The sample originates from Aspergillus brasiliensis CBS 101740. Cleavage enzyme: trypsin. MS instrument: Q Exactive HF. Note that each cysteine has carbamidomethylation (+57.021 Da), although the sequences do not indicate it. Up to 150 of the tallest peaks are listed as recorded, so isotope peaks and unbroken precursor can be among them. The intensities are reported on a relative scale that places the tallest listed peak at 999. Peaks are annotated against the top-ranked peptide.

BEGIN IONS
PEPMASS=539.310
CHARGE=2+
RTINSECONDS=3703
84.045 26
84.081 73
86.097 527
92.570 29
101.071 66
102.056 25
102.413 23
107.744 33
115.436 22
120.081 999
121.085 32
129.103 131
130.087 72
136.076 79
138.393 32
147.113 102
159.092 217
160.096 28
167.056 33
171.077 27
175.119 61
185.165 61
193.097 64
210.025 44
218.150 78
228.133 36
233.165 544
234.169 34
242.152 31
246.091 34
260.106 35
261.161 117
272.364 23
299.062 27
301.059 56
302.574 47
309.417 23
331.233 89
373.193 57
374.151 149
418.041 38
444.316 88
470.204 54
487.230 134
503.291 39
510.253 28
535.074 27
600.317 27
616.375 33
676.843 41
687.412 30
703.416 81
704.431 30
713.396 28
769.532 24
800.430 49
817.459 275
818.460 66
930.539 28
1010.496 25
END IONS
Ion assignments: 84.045 is Q-NH3 immonium, 84.081 is K-NH3 immonium, 86.097 is L/I immonium, 101.071 is Q immonium, 120.081 is F immonium, 121.085 is F immonium iso1, 129.103 is y1-H2O, 130.087 is y1-NH3, 147.113 is y1, 218.150 is y2, 228.133 is internal LN, 233.165 is a2, 234.169 is a2 iso1, 242.152 is internal QL, 246.091 is internal NM, 260.106 is internal MQ, 261.161 is b2, 331.233 is y3, 373.193 is internal MQL, 374.151 is internal NMQ, 444.316 is y4, 487.230 is internal LNMQ, 703.416 is y6, 800.430 is y7-NH3, 817.459 is y7, 818.460 is y7 iso1, 930.539 is y8
Candidates, best first: {"FLNMQLLAK": "almost certain"}
Modifications: none
Theoretical neutral mass: 1076.6052 Da
Bond coverage: 7 of 8
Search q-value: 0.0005
Source protein: Xylulose 5-phosphate/Fructose 6-phosphate phosphoketolase N-terminal domain-containing protein (ASPBRDRAFT_137379, A0A1L9U589)